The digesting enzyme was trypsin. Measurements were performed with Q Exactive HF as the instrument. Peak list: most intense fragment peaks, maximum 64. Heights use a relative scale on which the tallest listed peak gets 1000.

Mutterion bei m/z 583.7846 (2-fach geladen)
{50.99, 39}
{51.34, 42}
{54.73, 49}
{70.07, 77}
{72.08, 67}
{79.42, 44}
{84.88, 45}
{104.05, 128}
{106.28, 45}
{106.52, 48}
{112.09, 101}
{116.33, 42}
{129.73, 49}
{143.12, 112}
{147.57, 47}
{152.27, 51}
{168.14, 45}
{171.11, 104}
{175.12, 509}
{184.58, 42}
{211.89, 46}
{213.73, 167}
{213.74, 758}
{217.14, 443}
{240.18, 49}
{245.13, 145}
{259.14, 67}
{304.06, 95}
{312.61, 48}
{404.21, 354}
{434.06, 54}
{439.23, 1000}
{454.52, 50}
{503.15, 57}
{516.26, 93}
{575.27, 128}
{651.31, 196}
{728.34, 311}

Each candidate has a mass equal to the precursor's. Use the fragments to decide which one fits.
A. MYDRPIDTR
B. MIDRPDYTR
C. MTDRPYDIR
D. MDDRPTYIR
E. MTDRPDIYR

Choice B, MIDRPDYTR. Matching b and y ions: 1 for A, 7 for B, 1 for C, 1 for D and 1 for E.

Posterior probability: 0.99
Labelled peaks: y1 at 175.12, y3 at 439.23, y5 at 651.31, y6++ at 404.21, b2 at 245.13, b4 at 516.26, b6 at 728.34, y2-NH3 at 259.14, a2 at 217.14, parent-NH3++ at 575.27, imm. P at 70.07, imm. M at 104.05, imm. R-NH3 at 112.09